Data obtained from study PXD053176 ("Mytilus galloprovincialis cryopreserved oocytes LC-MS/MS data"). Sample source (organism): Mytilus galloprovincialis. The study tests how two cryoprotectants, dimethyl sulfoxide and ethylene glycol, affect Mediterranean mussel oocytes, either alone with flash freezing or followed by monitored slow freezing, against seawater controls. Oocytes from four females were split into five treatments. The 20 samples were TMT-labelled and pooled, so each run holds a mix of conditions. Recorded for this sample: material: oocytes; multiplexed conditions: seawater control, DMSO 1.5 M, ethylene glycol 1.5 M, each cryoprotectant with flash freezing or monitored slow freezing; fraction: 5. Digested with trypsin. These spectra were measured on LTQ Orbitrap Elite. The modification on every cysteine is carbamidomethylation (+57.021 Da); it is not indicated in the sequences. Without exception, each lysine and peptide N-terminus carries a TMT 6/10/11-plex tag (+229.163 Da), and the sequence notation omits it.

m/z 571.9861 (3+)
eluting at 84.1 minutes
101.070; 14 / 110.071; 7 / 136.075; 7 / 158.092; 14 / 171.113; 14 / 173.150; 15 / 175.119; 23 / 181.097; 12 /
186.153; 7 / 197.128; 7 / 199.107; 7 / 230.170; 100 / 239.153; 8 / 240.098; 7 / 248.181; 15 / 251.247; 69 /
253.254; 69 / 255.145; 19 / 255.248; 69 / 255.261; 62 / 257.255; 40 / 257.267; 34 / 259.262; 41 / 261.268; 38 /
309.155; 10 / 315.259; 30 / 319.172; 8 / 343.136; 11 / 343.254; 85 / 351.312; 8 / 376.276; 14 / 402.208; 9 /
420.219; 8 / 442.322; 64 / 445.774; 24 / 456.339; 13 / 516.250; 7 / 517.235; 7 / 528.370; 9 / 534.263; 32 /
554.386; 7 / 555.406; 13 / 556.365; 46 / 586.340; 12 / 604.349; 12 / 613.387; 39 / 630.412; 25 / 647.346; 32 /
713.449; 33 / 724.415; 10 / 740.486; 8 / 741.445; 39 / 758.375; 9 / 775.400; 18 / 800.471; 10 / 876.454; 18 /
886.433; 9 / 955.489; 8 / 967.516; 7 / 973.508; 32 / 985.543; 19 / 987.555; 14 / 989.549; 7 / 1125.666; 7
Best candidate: IVNGQPTQINTSGR (0.99)
Source protein: Hemicentin (MGAL_10B047027, A0A8B6FU41)
Residues: 1583-1596
Species: Mytilus galloprovincialis
Neutral mass: 1712.936 Da
Peak assignments:
101.070  imm. Q
158.092  y1-NH3+
175.119  y1+
230.170  whole tag
315.259  a1+
319.172  y3+
343.254  b1+
402.208  y4-H2O+
420.219  y4+
442.322  b2+
516.250  y5-H2O+
517.235  y5-NH3+
528.370  a3+
534.263  y5+
556.365  b3+
613.387  b4+
647.346  y6+
713.449  a5+
724.415  b5-NH3+
741.445  b5+
758.375  y7-NH3+
775.400  y7+
876.454  y8+
955.489  y9-H2O+
973.508  y9+